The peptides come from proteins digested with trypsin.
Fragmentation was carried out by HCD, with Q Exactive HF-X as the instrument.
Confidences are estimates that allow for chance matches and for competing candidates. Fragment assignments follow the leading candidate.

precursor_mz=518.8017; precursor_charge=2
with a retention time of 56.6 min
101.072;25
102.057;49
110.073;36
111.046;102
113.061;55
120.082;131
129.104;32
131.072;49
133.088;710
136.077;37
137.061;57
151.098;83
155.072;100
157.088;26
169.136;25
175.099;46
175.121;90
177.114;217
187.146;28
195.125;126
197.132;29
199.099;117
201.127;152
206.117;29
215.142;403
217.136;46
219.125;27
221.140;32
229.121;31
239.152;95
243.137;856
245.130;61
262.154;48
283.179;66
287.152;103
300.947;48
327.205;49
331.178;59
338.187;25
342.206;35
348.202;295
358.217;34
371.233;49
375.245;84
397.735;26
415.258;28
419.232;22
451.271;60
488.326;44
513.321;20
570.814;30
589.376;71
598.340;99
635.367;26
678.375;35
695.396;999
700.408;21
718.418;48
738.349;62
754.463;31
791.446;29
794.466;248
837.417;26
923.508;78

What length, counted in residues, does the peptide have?
It has 8 residues.

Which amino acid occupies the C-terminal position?
The residue is arginine (R).

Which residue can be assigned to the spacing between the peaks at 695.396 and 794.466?
The difference is 99.070, which corresponds to valine (V), residue mass 99.068.

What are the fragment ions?
175.12 = y1 +R, 338.19 = y2 +Y, 451.27 = y3 +L, 598.34 = y4 +F, 695.40 = y5 +P, 348.20 = y5 2+, 794.47 = y6 +V, 397.74 = y6 2+, 923.51 = y7 +E, 243.14 = b2 +LE, 342.21 = b3 +V, 678.38 = y5-NH3, 215.14 = a2, 169.14 = internal VP-CO, 197.13 = internal VP, 201.13 = internal EV-CO, 217.14 = internal PF-CO, 229.12 = internal EV, 245.13 = internal PF, 358.22 = internal PFL, 102.06 = imm. E, 120.08 = imm. F, 136.08 = imm. Y

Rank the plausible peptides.
LEVPFLYR (almost certain)

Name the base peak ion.
The ion at m/z 695.396 is y5, corresponding to the last 5 residues (PFLYR), charge 1+.

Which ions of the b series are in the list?
b2 and b3.